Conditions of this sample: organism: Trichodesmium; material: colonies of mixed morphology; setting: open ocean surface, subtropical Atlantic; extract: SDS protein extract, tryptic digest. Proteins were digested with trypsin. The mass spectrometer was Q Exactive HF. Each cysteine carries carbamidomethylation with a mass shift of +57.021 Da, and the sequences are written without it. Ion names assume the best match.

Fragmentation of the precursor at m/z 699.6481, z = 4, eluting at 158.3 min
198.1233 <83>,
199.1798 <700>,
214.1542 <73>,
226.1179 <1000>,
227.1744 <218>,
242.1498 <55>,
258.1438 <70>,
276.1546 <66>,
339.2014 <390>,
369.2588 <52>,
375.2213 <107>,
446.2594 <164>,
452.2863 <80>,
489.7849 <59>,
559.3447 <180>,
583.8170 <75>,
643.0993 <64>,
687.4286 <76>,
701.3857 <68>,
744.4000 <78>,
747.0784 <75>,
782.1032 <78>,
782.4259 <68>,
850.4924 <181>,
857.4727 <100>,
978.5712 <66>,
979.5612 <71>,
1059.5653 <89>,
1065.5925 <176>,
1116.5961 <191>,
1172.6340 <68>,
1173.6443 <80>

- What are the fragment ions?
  [(276.1546, "y2 +EK"), (375.2213, "y3 +V"), (446.2594, "y4 +A"), (559.3447, "y5 +I"), (687.4286, "y6 +K"), (850.4924, "y7 +Y"), (978.5712, "y9 +GA"), (489.7849, "y9++"), (1065.5925, "y10 +S"), (583.8170, "y11++ +T"), (1059.5653, "y20++"), (744.4000, "y21+++ +I"), (1172.6340, "y22++ +L"), (782.1032, "y22+++"), (643.0993, "y24++++ +PQ"), (227.1744, "b2 +LI"), (452.2863, "b4 +PQ"), (258.1438, "y2-H2O"), (857.4727, "b16-NH3++"), (199.1798, "a2"), (198.1233, "int PQ-CO"), (214.1542, "int QL-CO"), (226.1179, "int PQ"), (242.1498, "int QL"), (339.2014, "int IPQ"), (369.2588, "int VIR")]

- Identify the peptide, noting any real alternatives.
  1) LIPQLIVIRPADGNETSGAYKIAVEK	firm, 99%